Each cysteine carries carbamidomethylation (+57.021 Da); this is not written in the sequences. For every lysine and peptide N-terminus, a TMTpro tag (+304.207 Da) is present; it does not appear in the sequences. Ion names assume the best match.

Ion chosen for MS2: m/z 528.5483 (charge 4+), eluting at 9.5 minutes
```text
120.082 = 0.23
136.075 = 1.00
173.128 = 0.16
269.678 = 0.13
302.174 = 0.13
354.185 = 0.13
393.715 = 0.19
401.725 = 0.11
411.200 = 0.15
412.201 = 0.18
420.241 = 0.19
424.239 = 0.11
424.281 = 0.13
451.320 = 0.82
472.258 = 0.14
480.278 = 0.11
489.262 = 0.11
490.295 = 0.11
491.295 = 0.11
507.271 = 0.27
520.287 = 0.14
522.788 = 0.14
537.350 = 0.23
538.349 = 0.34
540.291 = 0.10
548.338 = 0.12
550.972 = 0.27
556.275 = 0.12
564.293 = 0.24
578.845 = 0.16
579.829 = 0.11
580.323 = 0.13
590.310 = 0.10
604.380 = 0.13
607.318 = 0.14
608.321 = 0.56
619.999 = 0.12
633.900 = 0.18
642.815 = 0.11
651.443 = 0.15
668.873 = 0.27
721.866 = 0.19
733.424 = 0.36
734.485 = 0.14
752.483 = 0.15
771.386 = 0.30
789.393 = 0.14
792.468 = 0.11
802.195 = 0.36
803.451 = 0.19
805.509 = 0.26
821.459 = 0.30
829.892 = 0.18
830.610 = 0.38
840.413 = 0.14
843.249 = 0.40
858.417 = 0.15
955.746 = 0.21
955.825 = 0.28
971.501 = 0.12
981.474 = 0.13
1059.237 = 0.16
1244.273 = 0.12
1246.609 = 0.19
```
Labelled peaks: y1 451.32; y2 538.35; y2++ 269.68; y3 651.44; y4 752.48; b1 420.24; b2 507.27; b3 608.32; b4 771.39; b5 858.42; b6 971.50; b9 1246.61; y5-H2O++ 424.28; b2-H2O 489.26; b3-H2O 590.31; b5-H2O 840.41; a3 580.32; imm Y 136.08
Ranked matches: {"DSTYSLSSTLTLSK": 0.99}
Elemental formula: C80[13C]14H157N17[15N]4O32
Calculated mass: 2110.1655 Da
Mass error: -0.6 ppm
Matched intensity: 37%
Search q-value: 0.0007
Residues whose order the peaks leave open: S7-T9

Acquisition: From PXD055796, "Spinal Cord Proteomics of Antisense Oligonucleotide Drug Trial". The sample comes from Homo sapiens. Sample conditions: run type: fraction series; material: spinal cord tissue; extract: high-pH reversed-phase peptide fraction; fraction: 06. Cleaved with trypsin. Acquired on Orbitrap Astral with HCD.